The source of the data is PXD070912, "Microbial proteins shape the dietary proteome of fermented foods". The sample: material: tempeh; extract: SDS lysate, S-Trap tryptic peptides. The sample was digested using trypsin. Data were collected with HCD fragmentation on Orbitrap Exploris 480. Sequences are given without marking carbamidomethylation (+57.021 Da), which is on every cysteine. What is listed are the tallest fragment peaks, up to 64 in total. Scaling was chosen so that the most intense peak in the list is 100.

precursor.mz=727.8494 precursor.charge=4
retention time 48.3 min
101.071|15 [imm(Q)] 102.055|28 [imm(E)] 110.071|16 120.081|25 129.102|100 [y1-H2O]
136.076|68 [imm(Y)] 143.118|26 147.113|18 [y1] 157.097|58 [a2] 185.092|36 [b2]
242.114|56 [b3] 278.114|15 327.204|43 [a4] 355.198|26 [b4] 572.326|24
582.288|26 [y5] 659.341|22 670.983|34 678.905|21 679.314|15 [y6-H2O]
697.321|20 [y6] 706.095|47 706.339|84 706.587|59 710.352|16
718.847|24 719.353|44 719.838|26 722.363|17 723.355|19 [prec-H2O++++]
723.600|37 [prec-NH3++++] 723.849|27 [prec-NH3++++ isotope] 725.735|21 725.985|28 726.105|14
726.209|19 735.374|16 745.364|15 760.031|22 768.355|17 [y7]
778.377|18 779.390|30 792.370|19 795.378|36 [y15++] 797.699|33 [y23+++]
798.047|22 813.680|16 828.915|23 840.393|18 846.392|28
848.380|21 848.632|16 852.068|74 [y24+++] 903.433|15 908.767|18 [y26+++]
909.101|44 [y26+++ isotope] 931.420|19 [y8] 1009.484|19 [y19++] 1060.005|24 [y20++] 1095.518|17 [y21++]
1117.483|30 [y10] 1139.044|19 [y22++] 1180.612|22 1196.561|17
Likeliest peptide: SPGIYNSATADNKTGSKVGEYADYGSQK - 0.99
Modified residues: none
Matched intensity: 51%
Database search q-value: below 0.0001
Precursor neutral mass: 2907.368 Da